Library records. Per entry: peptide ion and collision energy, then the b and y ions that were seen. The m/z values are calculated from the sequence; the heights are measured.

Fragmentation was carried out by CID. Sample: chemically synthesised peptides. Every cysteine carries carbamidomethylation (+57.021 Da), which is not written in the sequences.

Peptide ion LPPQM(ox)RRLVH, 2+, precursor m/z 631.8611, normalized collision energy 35
448.250	14	b7++
504.792	14	b8++
524.330	7	y4
526.793	7	y8++
554.326	100	b9++
575.319	14	y9++
583.291	7	b5

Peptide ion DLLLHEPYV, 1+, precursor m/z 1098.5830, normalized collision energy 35
378.202	1	y3
455.286	1	b4
592.345	16	b5
644.304	9	y5
721.388	100	b6
757.388	4	y6
818.441	3	b7
870.472	3	y7
981.504	16	b8
983.556	6	y8

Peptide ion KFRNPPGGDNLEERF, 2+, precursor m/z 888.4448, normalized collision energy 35
322.187	8	y2
432.272	10	b3
451.230	25	y3
485.249	2	b9++
518.738	2	y9++
542.270	2	b10++
546.315	28	b4
567.265	1	y10++
580.273	2	y4
598.812	1	b11++
615.791	3	y11++
643.367	4	b5
663.333	3	b12++
693.357	4	y5
727.855	1	b13++
740.420	2	b6
750.863	11	y13++
797.442	11	b7
805.905	44	b14++
807.400	99	y6
824.397	10	y14++
854.463	3	b8
922.427	3	y7
969.490	100	b9
979.448	2	y8
1036.469	4	y9
1083.533	4	b10
1133.522	10	y10
1196.617	5	b11
1230.575	56	y11
1325.660	38	b12
1344.618	15	y12
1454.702	16	b13

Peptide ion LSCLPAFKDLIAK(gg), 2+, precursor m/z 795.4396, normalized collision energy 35
261.156	16	y1
332.193	31	y2
361.154	12	b3
445.277	6	y3
474.238	9	b4
516.763	1	b9++
558.361	7	y4
558.824	3	y9++
615.366	2	y10++
629.847	1	b11++
642.328	4	b6
665.365	4	b12++
673.388	5	y5
695.382	9	y11++
738.898	18	y12++
801.483	4	y6
917.491	2	b8
948.551	7	y7
1019.588	4	y8
1032.518	5	b9
1116.641	100	y9
1145.602	10	b10
1229.725	5	y10
1258.686	44	b11
1329.724	27	b12

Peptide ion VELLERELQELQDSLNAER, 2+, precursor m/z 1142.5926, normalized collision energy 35
375.199	2	y3
455.286	1	b4
489.242	3	y4
602.326	3	y5
689.358	100	y6
740.430	5	b6
804.385	7	y7
841.933	4	b14++
850.932	31	y14++
869.473	6	b7
898.475	2	b15++
915.453	6	y15++
932.443	6	y8
955.497	2	b16++
971.995	3	y16++
982.557	6	b8
991.015	1	b17++
1028.537	64	y17++
1045.527	21	y9
1110.615	11	b9
1174.570	8	y10
1239.658	19	b10
1302.628	6	y11
1352.742	7	b11
1415.713	10	y12
1480.801	7	b12
1544.755	7	y13
1595.828	85	b13
1682.859	2	b14
1795.944	2	b15
1909.987	1	b16

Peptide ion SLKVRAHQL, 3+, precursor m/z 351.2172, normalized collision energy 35
132.102	6	y1
201.123	10	b2
260.160	7	y2
292.698	1	b5++
362.217	8	y6++
397.219	100	y3
426.264	99	y7++
460.775	59	b8++
482.806	9	y8++

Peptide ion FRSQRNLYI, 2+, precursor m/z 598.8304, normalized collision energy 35
295.165	23	y2
304.177	22	b2
338.188	21	b5++
339.700	2	y5++
391.209	9	b3
395.209	39	b6++
408.249	3	y3
451.751	27	b7++
519.267	64	b4
525.296	25	y8++
533.283	100	b8++
675.369	9	b5
678.393	7	y5
789.411	3	b6
806.452	9	y6
893.484	61	y7
902.495	1	b7
1049.585	9	y8
1065.559	2	b8

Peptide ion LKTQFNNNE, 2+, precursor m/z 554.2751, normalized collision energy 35
242.186	42	b2
262.103	15	y2
309.684	3	b5++
343.234	13	b3
366.706	5	b6++
376.146	19	y3
423.727	13	b7++
471.293	52	b4
480.749	90	b8++
490.189	100	y4
497.733	8	y8++
618.361	77	b5
637.258	97	y5
732.404	35	b6
765.316	19	y6
846.447	31	b7
866.364	100	y7
960.490	34	b8
994.459	5	y8

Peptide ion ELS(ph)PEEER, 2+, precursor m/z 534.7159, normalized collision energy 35
175.119	14	y1
243.134	12	b2
304.162	100	y2
330.153	15	y5++
410.132	12	b3
413.653	27	y6++
433.204	34	y3
470.195	4	y7++
507.185	8	b4
562.247	8	y4
636.228	2	b5
659.299	75	y5
765.270	5	b6
826.298	34	y6
894.313	1	b7

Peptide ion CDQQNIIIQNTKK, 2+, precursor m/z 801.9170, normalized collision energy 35
275.208	3	y2
276.065	3	b2
376.255	8	y3
404.123	12	b3
422.766	2	y7++
490.298	22	y4
532.182	11	b4
600.359	24	y10++
618.357	50	y5
646.225	14	b5
664.388	66	y11++
721.902	4	y12++
728.864	6	b12++
731.441	82	y6
759.309	26	b6
844.525	100	y7
872.393	22	b7
957.609	22	y8
985.477	22	b8
1071.652	32	y9
1113.536	10	b9
1199.711	12	y10
1227.579	3	b10
1327.769	2	y11
1328.626	6	b11
1456.721	2	b12

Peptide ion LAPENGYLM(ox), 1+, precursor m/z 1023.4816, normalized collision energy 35
582.288	4	b6
613.265	4	y5
745.352	5	b7
839.360	100	y7
858.436	11	b8

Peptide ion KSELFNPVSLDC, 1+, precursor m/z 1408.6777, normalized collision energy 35
458.261	1	b4
494.192	2	y4
605.329	5	b5
690.313	19	y6
719.372	18	b6
804.356	9	y7
816.425	2	b7
915.493	38	b8
951.424	2	y8
1002.525	16	b9
1064.508	3	y9
1115.609	54	b10
1193.551	2	y10
1230.636	100	b11
1280.583	4	y11

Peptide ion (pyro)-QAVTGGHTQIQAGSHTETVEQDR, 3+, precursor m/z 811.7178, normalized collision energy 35
282.145	3	b3
290.146	3	y2
368.175	1	b8++
383.193	10	b4
418.204	14	y3
440.214	2	b5
489.230	3	y8++
497.235	4	b6
547.247	27	y4
552.775	3	b11++
557.760	19	y9++
588.294	9	b12++
601.276	8	y10++
616.805	4	b13++
629.787	19	y11++
634.294	44	b7
646.315	38	y5
665.305	45	y12++
728.850	24	b15++
735.342	17	b8
747.363	43	y6
779.374	40	b16++
785.876	18	y14++
843.895	18	b17++
849.906	18	y15++
863.401	29	b9
876.406	57	y7
894.419	12	b18++
900.430	72	y16++
943.953	8	b19++
968.959	24	y17++
976.485	32	b10
977.453	100	y8
997.470	20	y18++
1008.474	23	b20++
1025.980	42	y19++
1072.504	2	b21++
1076.504	15	y20++
1104.543	25	b11
1114.512	16	y9
1130.017	38	b22++
1175.580	15	b12
1201.544	6	y10
1232.602	10	b13
1258.566	16	y11
1319.634	13	b14
1329.603	12	y12
1457.661	3	y13
1570.746	1	y14

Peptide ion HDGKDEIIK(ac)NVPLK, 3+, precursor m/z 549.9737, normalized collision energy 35
228.663	2	y4++
253.093	16	b2
260.197	7	y2
277.122	9	b5++
285.684	1	y5++
310.115	8	b3
341.643	6	b6++
357.250	65	y3
370.737	7	y6++
398.185	33	b7++
427.279	33	y7++
438.210	9	b4
454.727	21	b8++
456.318	16	y4
483.821	12	y8++
539.780	21	b9++
553.237	3	b5
570.361	45	y5
596.801	17	b10++
646.336	51	b11++
669.903	5	y11++
682.279	20	b6
694.862	9	b12++
698.414	27	y12++
740.466	100	y6
751.404	29	b13++
755.927	65	y13++
795.363	27	b7
853.551	70	y7
908.447	8	b8
966.635	9	y8
1078.553	2	b9
1095.677	2	y9
1210.704	2	y10
1291.664	2	b11